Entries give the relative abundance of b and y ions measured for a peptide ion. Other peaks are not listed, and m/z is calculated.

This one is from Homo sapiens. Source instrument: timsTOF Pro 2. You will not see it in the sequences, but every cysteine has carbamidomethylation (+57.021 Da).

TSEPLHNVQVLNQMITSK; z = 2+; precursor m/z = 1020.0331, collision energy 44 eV
BEGIN PEAKS
528.266,"999" = b5
579.317,"598" = y5
665.325,"416" = b6
878.437,"707" = b8
1006.495,"321" = b9
1105.564,"744" = b10
END PEAKS

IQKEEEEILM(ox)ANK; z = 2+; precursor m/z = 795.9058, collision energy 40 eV
BEGIN PEAKS
261.156,"700" = y2
370.245,"668" = b3
479.228,"999" = y4
592.312,"646" = y5
628.330,"705" = b5
757.373,"630" = b6
886.415,"518" = b7
963.482,"53" = y8
999.499,"139" = b8
1092.524,"550" = y9
1112.583,"299" = b9
1221.567,"684" = y10
1349.662,"994" = y11
END PEAKS

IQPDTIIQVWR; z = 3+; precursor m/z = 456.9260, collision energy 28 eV
BEGIN PEAKS
339.203,"634" = b3
361.198,"520" = y2
460.267,"999" = y3
555.277,"279" = b5
588.325,"496" = y4
701.409,"320" = y5
814.493,"538" = y6
1030.568,"179" = y8
END PEAKS

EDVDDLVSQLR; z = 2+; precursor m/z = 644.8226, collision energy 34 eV
BEGIN PEAKS
416.262,"999" = y3
503.294,"911" = y4
574.199,"775" = b5
602.362,"809" = y5
830.473,"707" = y7
945.500,"190" = y8
END PEAKS

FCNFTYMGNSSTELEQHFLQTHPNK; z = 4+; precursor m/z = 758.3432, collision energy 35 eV
BEGIN PEAKS
308.106,"671" = b2
358.208,"646" = y3
422.149,"605" = b3
569.218,"570" = b4
596.315,"510" = y5
625.325,"762" = y10^2
670.265,"999" = b5
724.374,"626" = y6
810.910,"525" = y13^2
833.329,"611" = b6
837.458,"379" = y7
861.434,"394" = y14^2
904.950,"762" = y15^2
948.466,"661" = y16^2
964.369,"449" = b7
984.526,"484" = y8
1005.487,"525" = y17^2
1033.998,"611" = y18^2
1121.585,"490" = y9
END PEAKS

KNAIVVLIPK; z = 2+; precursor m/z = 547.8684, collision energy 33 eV
BEGIN PEAKS
244.166,"636" = y2
357.250,"282" = y3
427.266,"345" = b4
470.334,"273" = y4
526.335,"999" = b5
569.402,"630" = y5
625.403,"906" = b6
668.471,"408" = y6
738.487,"834" = b7
781.555,"336" = y7
851.571,"162" = b8
852.592,"237" = y8
966.635,"393" = y9
END PEAKS

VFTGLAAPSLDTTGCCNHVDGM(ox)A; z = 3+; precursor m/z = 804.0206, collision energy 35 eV
BEGIN PEAKS
247.144,"999" = b2
409.139,"261" = y4
518.297,"387" = b5
540.189,"638" = y9^2
589.334,"738" = b6
619.223,"607" = y11^2
660.372,"552" = b7
727.261,"753" = y13^2
757.424,"592" = b8
759.309,"648" = y7
783.803,"50" = y14^2
875.845,"808" = y16^2
911.364,"381" = y17^2
919.340,"914" = y8
957.540,"447" = b10
1072.567,"115" = b11
1079.370,"507" = y9
1082.459,"773" = y21^2
1087.486,"532" = b21^2
1136.392,"683" = y10
1161.003,"698" = b22^2
1173.615,"592" = b12
1338.487,"477" = y12
1453.514,"447" = y13
END PEAKS

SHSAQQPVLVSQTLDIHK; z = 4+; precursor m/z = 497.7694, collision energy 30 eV
BEGIN PEAKS
225.098,"485" = b2
256.117,"701" = b5^2
284.172,"505" = y2
312.130,"348" = b3
383.167,"28" = b4
397.256,"452" = y3
471.256,"600" = y8^2
511.226,"999" = b5
512.283,"303" = y4
625.367,"219" = y5
639.284,"396" = b6
675.393,"685" = y12^2
682.352,"311" = b13^2
726.414,"415" = y6
736.337,"553" = b7
796.407,"340" = b15^2
854.473,"421" = y7
941.505,"407" = y8
1040.573,"261" = y9
1134.590,"199" = b11
1153.658,"275" = y10
1252.726,"180" = y11
END PEAKS

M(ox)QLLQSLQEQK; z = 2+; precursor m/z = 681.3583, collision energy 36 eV
BEGIN PEAKS
275.171,"783" = y2
276.101,"648" = b2
389.185,"777" = b3
502.269,"999" = b4
532.273,"275" = y4
630.328,"532" = b5
645.357,"602" = y5
732.389,"467" = y6
860.447,"754" = y7
958.503,"461" = b8
973.531,"666" = y8
1086.615,"678" = y9
1087.545,"491" = b9
END PEAKS

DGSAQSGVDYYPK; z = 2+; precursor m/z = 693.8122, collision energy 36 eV
BEGIN PEAKS
244.166,"495" = y2
260.088,"517" = b3
331.125,"387" = b4
407.229,"678" = y3
459.183,"664" = b5
546.215,"869" = b6
570.292,"734" = y4
685.319,"295" = y5
702.305,"656" = b8
784.388,"482" = y6
841.409,"356" = y7
928.441,"999" = y8
1056.500,"491" = y9
1127.537,"226" = y10
1143.459,"565" = b11
END PEAKS